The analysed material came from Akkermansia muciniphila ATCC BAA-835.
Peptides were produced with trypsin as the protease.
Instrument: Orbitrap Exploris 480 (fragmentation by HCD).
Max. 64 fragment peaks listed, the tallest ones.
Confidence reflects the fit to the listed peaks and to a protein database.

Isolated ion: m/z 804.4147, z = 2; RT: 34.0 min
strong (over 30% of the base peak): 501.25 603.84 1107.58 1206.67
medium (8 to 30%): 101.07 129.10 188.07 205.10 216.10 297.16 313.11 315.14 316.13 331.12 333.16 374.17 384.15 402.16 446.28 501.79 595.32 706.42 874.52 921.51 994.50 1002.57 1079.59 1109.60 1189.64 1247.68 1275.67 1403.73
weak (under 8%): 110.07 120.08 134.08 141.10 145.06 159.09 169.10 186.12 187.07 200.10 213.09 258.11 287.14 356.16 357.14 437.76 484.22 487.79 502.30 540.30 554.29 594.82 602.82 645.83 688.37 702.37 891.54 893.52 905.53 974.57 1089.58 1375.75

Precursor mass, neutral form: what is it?
A neutral mass of 1606.815 Da follows from (m/z − 1.00728) × 2.

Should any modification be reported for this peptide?
None.

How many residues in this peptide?
A total of 15 residues.

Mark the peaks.
y1+ at 205.10, y2+ at 333.16, y4+ at 501.25, y9+ at 1109.60, y10+ at 1206.67, y10++ at 603.84, b2+ at 187.07, b4+ at 331.12, b5+ at 402.16, b10+ at 994.50, b11+ at 1107.58, b11++ at 554.29, b12++ at 602.82, b13+ at 1275.67, b14+ at 1403.73, b14++ at 702.37, y2-H2O+ at 315.14, y2-NH3+ at 316.13, y4-NH3+ at 484.22, y10-NH3+ at 1189.64, y10-H2O++ at 594.82, y10-NH3++ at 595.32, b4-H2O+ at 313.11, b5-H2O+ at 384.15, a5+ at 374.17, a11+ at 1079.59, a13+ at 1247.68, AP-CO internal at 141.10, SG internal at 145.06, AP internal at 169.10, AQ internal at 200.10, SGA internal at 216.10, PAQ internal at 297.16, PPLREL internal at 706.42, immonium Q at 101.07, immonium W at 159.09

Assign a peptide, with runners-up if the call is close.
ADSGAPPLRELPAQW, almost certain, 99%

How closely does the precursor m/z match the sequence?
That is an error of +2.8 ppm, since the calculated m/z is 804.4125.

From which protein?
PEGA domain-containing protein (Amuc_1752, B2UML4), residues 112 to 126.